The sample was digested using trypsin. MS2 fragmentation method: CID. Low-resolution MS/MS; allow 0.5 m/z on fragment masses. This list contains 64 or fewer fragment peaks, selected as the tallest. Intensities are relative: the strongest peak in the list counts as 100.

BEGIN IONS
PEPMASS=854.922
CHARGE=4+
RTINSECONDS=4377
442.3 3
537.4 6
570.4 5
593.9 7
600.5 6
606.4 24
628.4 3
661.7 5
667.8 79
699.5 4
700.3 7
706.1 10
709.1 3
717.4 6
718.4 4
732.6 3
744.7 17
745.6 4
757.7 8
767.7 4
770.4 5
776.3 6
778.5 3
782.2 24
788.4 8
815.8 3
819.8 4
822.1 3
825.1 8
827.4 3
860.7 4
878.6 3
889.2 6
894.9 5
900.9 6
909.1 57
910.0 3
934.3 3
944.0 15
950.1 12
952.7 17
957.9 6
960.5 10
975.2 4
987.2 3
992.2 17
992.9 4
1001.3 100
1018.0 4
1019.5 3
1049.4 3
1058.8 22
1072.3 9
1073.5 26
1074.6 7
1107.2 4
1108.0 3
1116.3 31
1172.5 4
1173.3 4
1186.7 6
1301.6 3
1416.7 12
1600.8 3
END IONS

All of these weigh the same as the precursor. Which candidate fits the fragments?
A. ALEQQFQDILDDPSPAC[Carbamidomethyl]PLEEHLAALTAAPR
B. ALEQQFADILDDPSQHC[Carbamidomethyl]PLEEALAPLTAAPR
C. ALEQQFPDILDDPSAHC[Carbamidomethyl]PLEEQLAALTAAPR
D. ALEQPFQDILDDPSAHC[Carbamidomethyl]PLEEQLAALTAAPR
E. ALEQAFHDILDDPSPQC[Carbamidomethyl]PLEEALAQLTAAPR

It is A, ALEQQFQDILDDPSPAC[Carbamidomethyl]PLEEHLAALTAAPR. Matched b and y fragment ions: 29 for A, 10 for B, 13 for C, 11 for D and 10 for E.

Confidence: 99%
What each peak is: 1001.3 y_19^2 | 667.8 y_19^3 | 909.1 y_17^2 | 1116.3 y_21^2 | 1073.5 b_9 | 606.4 y_17^3 | 782.2 y_22^3 | 1058.8 y_20^2 | 744.7 y_21^3 | 952.7 y_18^2 | 992.2 y_19-H2O^2 | 1416.7 b_12 | 950.1 y_26^3 | 706.1 y_20^3 | 960.5 b_8 | 1072.3 y_29-H2O^3 | 825.1 y_15^2 | 1074.6 b_9 13C | 717.4 b_6 | 1186.7 b_10 | 570.4 b_5 | 770.4 y_8 | 1172.5 y_22^2 | 860.7 y_16^2 | 1301.6 b_11 | 1600.8 b_14 | 827.4 b_7-H2O | 628.4 y_6